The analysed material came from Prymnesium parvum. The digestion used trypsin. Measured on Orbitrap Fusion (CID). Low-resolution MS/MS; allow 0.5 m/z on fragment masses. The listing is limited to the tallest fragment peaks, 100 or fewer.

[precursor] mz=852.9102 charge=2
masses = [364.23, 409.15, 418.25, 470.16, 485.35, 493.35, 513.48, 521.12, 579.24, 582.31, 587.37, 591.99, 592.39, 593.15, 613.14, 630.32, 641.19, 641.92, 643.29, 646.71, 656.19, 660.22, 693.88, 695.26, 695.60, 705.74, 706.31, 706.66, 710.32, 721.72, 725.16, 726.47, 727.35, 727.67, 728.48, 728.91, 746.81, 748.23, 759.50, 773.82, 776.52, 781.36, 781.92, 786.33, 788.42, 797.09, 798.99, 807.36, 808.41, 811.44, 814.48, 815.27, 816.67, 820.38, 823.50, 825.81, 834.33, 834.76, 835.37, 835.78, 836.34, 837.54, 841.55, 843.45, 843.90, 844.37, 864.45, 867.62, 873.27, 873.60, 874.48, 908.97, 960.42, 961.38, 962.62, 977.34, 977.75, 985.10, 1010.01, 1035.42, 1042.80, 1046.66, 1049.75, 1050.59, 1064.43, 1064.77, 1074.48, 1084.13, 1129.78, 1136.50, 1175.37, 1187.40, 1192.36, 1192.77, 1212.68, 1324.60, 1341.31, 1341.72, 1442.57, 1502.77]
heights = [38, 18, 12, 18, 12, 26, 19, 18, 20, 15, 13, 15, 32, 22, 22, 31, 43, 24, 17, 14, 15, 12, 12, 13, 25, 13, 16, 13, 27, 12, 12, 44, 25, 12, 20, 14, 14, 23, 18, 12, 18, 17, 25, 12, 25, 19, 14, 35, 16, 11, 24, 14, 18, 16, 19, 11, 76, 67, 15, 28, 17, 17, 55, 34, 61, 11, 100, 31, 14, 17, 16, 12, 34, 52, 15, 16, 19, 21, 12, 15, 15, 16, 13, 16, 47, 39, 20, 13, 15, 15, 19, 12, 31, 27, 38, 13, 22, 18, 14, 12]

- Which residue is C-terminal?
  Lysine, K.

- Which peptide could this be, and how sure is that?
  AAEQLQSLGSQVEGC[Carbamidomethyl]K
Conf.: 0.99

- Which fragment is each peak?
  y3 +GC[Carbamidomethyl]K 364.23
y4 +E 493.35
y5 +V 592.39
y7 +SQ 807.36
y8 +G 864.45
y9 +L 977.34
y10 +S 1064.43
y11 +Q 1192.36
b5 513.48
b6 +Q 641.19
b8 +SL 841.55
b12 1212.68
b13 +E 1341.72
b7-H2O 710.32
b8-H2O 823.50
b13-NH3 1324.60
a5 485.35
parent-H2O²⁺ 843.90
y7 13C 808.41

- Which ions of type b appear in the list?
  b5, b6, b8, b12 and b13.